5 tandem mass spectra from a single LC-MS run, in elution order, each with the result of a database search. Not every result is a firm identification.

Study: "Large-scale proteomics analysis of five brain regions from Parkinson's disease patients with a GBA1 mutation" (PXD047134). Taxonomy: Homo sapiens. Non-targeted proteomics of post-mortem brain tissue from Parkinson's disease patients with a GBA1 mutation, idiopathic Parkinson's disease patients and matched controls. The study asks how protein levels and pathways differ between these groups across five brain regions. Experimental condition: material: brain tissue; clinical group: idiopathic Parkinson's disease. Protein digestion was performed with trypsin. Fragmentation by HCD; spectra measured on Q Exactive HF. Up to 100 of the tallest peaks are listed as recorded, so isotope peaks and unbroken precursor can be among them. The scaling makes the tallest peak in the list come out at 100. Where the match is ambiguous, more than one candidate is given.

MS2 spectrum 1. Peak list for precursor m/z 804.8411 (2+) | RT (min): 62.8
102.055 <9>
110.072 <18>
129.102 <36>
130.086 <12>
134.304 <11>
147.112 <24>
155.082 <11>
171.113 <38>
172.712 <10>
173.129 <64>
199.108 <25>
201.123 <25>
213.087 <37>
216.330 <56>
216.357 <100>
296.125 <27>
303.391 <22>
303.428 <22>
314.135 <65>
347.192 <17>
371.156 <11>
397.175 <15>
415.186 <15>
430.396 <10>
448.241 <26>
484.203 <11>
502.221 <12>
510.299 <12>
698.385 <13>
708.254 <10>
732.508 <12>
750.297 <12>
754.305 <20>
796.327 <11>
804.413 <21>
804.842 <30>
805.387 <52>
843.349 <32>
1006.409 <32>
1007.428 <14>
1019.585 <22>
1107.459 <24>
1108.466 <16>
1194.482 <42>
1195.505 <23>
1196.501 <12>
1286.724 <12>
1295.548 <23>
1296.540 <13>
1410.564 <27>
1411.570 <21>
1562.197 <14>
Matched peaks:
immonium E 102.055
y(1)-18 129.102
y(1)-17 130.086
y(1) 147.112
a(2) 171.113
b(2) 199.108
internal-PD 213.087
b(3)-18 296.125
b(3) 314.135
y(3) 347.192
b(4)-18 397.175
b(4) 415.186
y(4) 448.241
b(5)-18 484.203
b(5) 502.221
y(13)^2+ 754.305
parent-17^2+ 796.327
parent^2+ 804.842
y(7) 843.349
y(8) 1006.409
y(9) 1107.459
y(9) isotope 1108.466
y(10) 1194.482
y(11) 1295.548
y(12) 1410.564
y(12) isotope 1411.570
Candidates, best first:
#1 TPDTSTYCYETAEK: 99%
Backbone bonds with an ion: 10 of 13
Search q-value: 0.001
Measured neutral mass: 1607.668 Da

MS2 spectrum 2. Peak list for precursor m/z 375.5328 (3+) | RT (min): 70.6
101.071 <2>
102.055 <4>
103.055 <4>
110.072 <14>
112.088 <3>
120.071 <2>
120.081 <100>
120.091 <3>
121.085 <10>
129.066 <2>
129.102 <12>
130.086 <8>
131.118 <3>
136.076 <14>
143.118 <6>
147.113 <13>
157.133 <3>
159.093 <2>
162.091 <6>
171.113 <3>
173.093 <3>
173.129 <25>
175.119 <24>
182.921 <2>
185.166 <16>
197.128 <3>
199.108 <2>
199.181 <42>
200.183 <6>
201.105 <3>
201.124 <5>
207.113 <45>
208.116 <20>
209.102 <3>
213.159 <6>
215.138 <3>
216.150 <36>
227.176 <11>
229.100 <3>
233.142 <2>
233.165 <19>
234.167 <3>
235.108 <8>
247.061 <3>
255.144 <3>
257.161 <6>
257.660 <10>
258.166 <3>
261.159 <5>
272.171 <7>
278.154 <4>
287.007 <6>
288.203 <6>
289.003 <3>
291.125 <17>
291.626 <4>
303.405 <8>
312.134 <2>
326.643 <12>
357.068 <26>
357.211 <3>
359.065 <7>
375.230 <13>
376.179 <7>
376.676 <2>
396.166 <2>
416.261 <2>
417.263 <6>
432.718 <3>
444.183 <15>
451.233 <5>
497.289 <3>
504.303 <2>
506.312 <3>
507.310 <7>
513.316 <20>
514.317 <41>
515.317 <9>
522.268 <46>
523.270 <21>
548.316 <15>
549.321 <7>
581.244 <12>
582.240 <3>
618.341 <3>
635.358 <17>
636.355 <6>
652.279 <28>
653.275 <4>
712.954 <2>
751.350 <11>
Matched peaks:
immonium H 110.072
immonium R-17 112.088
immonium F 120.081
immonium F isotope 121.085
y(1) 175.119
a(2) 233.165
a(2) isotope 234.167
b(2) 261.159
y(5)^2+ 291.125
y(5)^2+ isotope 291.626
y(3)-17 312.134
y(6)^2+ 326.643
y(8)^2+ 432.718
y(4) 444.183
y(5) 581.244
y(6) 652.279
y(7) 751.350
Candidates, best first:
#1 FLIVAHDD(-h2o)GR: 60%
#2 FLIVAHD(-h2o)DGR: 25%
Measured neutral mass: 1123.577 Da

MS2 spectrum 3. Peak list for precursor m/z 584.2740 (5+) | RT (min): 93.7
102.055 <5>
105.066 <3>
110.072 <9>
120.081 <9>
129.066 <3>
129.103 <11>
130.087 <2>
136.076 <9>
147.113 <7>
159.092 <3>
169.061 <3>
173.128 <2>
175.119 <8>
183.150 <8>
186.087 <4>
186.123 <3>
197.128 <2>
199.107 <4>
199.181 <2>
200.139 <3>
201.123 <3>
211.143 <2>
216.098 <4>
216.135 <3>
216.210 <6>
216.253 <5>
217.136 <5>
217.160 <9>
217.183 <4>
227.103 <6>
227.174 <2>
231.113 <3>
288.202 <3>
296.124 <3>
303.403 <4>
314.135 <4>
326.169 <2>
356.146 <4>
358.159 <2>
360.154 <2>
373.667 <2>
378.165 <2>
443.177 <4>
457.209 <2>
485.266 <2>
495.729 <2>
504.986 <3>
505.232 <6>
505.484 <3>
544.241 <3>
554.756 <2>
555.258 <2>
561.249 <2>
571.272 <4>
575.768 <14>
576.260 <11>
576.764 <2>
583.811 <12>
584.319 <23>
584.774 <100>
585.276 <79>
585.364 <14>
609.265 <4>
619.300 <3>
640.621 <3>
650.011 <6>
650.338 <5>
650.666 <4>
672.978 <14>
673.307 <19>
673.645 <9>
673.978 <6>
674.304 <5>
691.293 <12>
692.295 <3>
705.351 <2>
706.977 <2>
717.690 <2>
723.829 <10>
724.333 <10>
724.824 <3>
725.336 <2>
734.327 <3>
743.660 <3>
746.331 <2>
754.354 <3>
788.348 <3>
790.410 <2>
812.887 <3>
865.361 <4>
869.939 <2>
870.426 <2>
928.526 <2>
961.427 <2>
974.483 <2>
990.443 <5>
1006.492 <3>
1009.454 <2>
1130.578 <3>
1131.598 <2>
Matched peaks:
immonium E 102.055
immonium H 110.072
immonium F 120.081
y(1) 175.119
b(2)-18 231.113
internal-EPS-18 296.124
internal-EPS 314.135
internal-PVE 326.169
internal-PEE 356.146
b(3)-18 360.154
y(5)^2+ 373.667
b(3) 378.165
internal-EPSE 443.177
b(4)-18 457.209
y(7)^2+ 495.729
b(5)-18 544.241
y(8)^2+ 561.249
internal-PEESK 571.272
y(4) 609.265
y(15)^3+ 640.621
y(16)^3+ 672.978
y(16)^3+ isotope 673.307
y(16)^3+ 2nd isotope 673.645
y(16)^3+ 3rd isotope 673.978
b(6) 691.293
b(6) isotope 692.295
y(11)^2+ 723.829
y(11)^2+ isotope 724.333
y(5) 746.331
b(7) 788.348
y(7) 990.443
Candidates, best first:
#1 FTEPSEPLPEESKPVEMPFHHC(cam)HR: 99%
Backbone bonds with an ion: 11 of 23
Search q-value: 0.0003
Measured neutral mass: 2916.334 Da

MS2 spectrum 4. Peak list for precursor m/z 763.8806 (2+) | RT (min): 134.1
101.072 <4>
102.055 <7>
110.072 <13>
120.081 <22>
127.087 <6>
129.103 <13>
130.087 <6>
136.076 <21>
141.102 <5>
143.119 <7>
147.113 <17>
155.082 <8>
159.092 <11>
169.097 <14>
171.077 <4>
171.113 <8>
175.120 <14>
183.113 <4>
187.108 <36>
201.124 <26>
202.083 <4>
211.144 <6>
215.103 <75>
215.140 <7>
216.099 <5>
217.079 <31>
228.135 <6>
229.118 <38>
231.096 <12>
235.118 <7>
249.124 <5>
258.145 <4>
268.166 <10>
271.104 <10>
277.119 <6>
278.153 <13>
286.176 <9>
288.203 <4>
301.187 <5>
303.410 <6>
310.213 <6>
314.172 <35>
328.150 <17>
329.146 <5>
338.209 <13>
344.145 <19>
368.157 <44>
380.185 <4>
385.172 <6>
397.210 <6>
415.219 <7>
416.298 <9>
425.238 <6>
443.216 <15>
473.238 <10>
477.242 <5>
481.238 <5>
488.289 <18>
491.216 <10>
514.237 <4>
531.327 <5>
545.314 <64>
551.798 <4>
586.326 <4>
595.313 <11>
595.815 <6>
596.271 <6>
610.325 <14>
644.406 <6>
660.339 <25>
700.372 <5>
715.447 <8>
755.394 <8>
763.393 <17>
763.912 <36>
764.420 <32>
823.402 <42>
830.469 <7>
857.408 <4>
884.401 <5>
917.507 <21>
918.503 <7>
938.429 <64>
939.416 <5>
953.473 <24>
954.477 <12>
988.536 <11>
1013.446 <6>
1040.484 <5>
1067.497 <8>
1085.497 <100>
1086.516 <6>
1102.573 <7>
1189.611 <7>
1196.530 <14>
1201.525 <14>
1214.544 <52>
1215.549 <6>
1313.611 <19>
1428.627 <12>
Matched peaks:
immonium H 110.072
immonium F 120.081
a(2) 143.119
b(2) 171.113
b(3) 258.145
y(2) 271.104
y(3) 368.157
y(8)^2+ 477.242
y(4) 481.238
y(5) 596.271
y(8) 953.473
y(8) isotope 954.477
Candidates, best first:
#1 IGSTTNPFLDIPHD: 80%
Measured neutral mass: 1525.747 Da

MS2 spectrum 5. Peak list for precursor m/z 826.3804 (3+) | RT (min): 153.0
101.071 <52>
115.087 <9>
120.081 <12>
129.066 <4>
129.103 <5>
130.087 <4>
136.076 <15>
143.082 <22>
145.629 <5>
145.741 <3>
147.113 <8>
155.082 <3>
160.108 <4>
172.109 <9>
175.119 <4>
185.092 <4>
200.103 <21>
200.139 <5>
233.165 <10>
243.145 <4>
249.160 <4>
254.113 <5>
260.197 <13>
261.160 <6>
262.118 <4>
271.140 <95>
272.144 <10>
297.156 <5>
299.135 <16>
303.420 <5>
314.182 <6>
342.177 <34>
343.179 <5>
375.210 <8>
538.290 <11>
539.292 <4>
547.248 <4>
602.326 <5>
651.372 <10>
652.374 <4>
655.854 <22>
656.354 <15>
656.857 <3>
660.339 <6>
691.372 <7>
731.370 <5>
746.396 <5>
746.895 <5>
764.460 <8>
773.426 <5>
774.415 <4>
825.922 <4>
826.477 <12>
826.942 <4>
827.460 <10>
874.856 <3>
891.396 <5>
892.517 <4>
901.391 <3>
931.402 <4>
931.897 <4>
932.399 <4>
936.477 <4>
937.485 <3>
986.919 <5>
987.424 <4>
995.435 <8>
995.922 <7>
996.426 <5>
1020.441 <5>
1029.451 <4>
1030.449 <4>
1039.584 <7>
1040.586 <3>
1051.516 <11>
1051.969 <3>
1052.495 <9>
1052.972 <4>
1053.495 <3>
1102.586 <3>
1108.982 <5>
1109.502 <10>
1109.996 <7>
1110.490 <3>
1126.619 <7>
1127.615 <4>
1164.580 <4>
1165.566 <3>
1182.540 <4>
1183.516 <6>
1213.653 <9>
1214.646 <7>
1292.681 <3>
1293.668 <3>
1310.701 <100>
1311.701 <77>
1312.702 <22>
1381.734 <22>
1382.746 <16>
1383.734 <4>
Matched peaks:
immonium Q 101.071
immonium F 120.081
immonium Y 136.076
y(1) 175.119
a(2) 233.165
b(2)-18 243.145
b(2) 261.160
y(5) 602.326
y(6) 731.370
y(14)^2+ 874.856
y(7) 891.396
y(15)^2+ 931.402
y(15)^2+ isotope 931.897
y(15)^2+ 2nd isotope 932.399
y(16)-17^2+ 986.919
y(16)-17^2+ isotope 987.424
y(16)^2+ 995.435
y(8) 1020.441
y(17)^2+ 1051.969
y(18)^2+ 1108.982
y(19)^2+ 1182.540
y(9) 1183.516
Candidates, best first:
#1 IFNIQLEDEGIYEC(cam)EAENIR and a sodium ion in place of a proton (+21.982 Da), position not fixed by the fragments: 40%
Measured neutral mass: 2476.119 Da